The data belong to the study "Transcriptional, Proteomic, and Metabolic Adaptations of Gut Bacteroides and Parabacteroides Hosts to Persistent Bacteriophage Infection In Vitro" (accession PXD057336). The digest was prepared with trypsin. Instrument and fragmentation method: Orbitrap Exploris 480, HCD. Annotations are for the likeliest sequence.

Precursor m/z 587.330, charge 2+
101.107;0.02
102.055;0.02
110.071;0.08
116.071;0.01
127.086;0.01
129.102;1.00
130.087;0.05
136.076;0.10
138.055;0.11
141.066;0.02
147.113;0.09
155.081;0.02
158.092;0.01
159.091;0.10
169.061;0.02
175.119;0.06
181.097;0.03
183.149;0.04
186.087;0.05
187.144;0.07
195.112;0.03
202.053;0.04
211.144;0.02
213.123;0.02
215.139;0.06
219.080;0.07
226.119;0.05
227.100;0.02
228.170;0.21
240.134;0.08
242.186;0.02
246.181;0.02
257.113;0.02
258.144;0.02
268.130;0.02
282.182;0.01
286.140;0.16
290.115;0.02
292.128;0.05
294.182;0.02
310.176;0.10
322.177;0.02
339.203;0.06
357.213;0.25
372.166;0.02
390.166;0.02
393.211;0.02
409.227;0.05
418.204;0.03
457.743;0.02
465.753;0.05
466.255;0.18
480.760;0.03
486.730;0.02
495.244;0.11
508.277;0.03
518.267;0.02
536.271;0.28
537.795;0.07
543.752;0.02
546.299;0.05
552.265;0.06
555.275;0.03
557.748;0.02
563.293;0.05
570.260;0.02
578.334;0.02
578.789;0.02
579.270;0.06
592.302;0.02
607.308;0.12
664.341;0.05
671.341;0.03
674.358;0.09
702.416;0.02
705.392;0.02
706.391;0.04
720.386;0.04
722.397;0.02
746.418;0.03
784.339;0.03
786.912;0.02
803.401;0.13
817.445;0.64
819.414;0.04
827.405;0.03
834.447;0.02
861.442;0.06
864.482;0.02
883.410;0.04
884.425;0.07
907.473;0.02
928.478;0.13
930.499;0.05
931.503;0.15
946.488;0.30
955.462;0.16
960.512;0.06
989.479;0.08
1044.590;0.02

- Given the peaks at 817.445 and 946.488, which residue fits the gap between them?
  Delta = 129.043; match: glutamate (E) (residue mass 129.043).

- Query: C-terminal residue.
  That is lysine (K).

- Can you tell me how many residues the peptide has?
  The peptide has 10 residues.

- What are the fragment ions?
  y1 +K (147.113); y2 +Y (310.176); y4 +PE (536.271); y5 +A (607.308); y6 +I (720.386); y7 +P (817.445); y7^2 (409.227); y8 +E (946.488); y9^2 +K (537.795); b2 +VK (228.170); b3 +E (357.213); b8 (864.482); y1-18 (129.102); y1-17 (130.087); y8-18 (928.478); b2-17 (211.144); b3-18 (339.203); PIA internal (282.182); PEY internal (390.166); PIAPE internal (508.277); PIAPEY internal (671.341); imm. K (101.107); imm. E (102.055); imm. Y (136.076)

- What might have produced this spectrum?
  VKEPIAPEYK (prob. 99%)
Apparently also in the isolation window: AM(ox)AGYTPYQR (2+), giving y1 (175.119); b2 (219.080); b3 (290.115); y4 (563.293); y5 (664.341); y6 (827.405); y7 (884.425); y8 (955.462)